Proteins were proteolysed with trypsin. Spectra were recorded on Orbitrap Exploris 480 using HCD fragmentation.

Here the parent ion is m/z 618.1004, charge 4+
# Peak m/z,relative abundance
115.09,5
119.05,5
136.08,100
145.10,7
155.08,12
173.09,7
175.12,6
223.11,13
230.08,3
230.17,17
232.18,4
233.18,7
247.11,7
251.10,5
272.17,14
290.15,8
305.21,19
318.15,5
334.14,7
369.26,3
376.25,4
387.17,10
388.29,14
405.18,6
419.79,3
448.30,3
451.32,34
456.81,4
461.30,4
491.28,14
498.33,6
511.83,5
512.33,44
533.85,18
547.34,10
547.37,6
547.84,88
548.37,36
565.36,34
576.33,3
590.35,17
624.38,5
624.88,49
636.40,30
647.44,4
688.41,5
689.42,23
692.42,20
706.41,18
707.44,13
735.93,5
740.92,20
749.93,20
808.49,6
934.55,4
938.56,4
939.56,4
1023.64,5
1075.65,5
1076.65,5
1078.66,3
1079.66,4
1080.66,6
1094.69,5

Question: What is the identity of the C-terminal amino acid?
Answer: K = lysine.

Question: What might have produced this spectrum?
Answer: [TMTpro]-K[TMTpro]TGQAPGYSYTAANK[TMTpro]
Conf.: confident

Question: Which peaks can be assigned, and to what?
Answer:
immonium Y	136.08
internal-TA-28	145.10
internal-PG	155.08
internal-TA	173.09
internal-YS-28	223.11
internal-YS	251.10
intact tag	305.21
internal-PGY	318.15
b1^2	369.26
internal-PGYS	405.18
b2^2	419.79
b3^2	448.30
y1	451.32
b4^2	512.33
b5^2	547.84
y2	565.36
b7^2	624.88
y3	636.40
b8^2	706.41
y4	707.44
b9-18^2	740.92
b9^2	749.93
y5	808.49
b4	1023.64
b5	1094.69

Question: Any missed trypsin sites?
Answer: Number missed: 1, directly after K1.

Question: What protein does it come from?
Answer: Cytochrome c (CYCS, P99999), residues 40 to 54.